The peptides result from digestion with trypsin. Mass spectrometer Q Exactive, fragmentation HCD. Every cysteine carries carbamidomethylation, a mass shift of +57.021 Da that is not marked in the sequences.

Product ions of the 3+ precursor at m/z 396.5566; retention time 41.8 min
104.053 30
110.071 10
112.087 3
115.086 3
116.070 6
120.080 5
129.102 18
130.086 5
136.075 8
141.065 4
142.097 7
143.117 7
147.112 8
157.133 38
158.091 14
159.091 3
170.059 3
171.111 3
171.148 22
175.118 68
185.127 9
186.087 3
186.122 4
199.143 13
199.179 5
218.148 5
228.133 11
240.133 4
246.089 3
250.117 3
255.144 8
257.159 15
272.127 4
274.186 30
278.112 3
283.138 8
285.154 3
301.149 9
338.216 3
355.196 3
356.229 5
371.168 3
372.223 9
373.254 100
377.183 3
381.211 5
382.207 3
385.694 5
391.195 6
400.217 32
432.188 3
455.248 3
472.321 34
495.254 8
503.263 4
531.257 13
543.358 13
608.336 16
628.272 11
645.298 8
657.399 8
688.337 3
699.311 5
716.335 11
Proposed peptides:
1. KGDVMNAVVVR (confidence 99%)
Formula: C50H90N16O15S; Error: -1.1 ppm; Matched intensity: 68%; Backbone bonds with an ion: 9 of 10; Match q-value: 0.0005; Measured neutral mass: 1186.648 Da
Fragment assignments: 104.053 immonium M; 112.087 immonium R-NH3; 143.117 AV-CO internal; 158.091 y1-NH3; 171.111 AV internal; 171.148 VV-CO internal; 175.118 y1; 186.087 NA internal; 186.122 b2; 199.143 VV internal; 246.089 MN internal; 257.159 y2-NH3; 274.186 y2; 283.138 b3-H2O; 285.154 NAV internal; 301.149 b3; 356.229 y3-NH3; 372.223 a4; 373.254 y3; 382.207 b4-H2O; 400.217 b4; 472.321 y4; 503.263 a5; 531.257 b5; 543.358 y5; 628.272 b6-NH3; 645.298 b6; 657.399 y6; 688.337 a7; 699.311 b7-NH3; 716.335 b7